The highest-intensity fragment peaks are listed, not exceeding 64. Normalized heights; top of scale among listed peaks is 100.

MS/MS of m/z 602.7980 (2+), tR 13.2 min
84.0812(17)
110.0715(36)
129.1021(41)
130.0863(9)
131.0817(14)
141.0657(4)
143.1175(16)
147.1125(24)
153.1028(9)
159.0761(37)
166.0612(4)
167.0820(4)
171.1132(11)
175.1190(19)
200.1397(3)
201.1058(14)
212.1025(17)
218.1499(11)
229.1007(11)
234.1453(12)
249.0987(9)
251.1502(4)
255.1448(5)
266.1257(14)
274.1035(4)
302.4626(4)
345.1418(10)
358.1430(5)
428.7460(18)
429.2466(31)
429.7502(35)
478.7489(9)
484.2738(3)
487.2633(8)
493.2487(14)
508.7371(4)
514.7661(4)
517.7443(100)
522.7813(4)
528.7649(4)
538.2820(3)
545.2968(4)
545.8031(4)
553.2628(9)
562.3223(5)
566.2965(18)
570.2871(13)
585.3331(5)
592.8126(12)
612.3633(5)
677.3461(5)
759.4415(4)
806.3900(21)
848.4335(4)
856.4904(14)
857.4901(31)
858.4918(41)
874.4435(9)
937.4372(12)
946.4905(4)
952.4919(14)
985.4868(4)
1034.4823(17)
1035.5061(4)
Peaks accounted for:
immonium K-NH3 84.0812
y1-H2O 129.1021
y1-NH3 130.0863
a2 143.1175
y1 147.1125
b2-H2O 153.1028
b2 171.1132
y2 234.1453
int. PME 358.1430
y9-H2O++ 508.7371
y9++ 517.7443
y5-NH3 545.2968
y10++ 553.2628
y5 562.3223
y6 677.3461
y7 806.3900
y8 937.4372
y9 1034.4823
Best match: VAPMEDAKESK, almost certain, 99%
Elemental formula: C50H85N13O19S; Mass error: +0.8 ppm; Share of listed intensity explained: 37%; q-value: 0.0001; Precursor neutral mass: 1203.581 Da; Order not fixed by the main ion series: A7-E9

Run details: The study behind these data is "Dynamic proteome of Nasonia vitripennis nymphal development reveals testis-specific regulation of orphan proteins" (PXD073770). The sample originates from Nasonia vitripennis. The proteins underwent trypsin digestion. Mass spectrometer used: Q Exactive HF.